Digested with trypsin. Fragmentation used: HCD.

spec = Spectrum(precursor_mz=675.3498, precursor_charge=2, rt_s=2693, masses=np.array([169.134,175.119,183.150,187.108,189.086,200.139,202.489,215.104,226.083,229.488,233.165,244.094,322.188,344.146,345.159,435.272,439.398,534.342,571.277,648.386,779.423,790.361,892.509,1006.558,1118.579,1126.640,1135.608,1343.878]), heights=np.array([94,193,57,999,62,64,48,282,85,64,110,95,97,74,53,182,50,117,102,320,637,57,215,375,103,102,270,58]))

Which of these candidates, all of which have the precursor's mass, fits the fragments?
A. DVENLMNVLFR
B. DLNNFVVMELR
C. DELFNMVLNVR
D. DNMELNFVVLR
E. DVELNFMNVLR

The peptide is DVENLMNVLFR (A).

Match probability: 99%
Fragment ions: 175.119 (y1), 187.108 (a2), 215.104 (b2), 226.083 (internal EN-H2O), 244.094 (internal EN), 322.188 (y2), 344.146 (b3), 345.159 (internal MNV), 435.272 (y3), 534.342 (y4), 571.277 (b5), 648.386 (y5), 779.423 (y6), 892.509 (y7), 1006.558 (y8), 1118.579 (y9-NH3), 1135.608 (y9)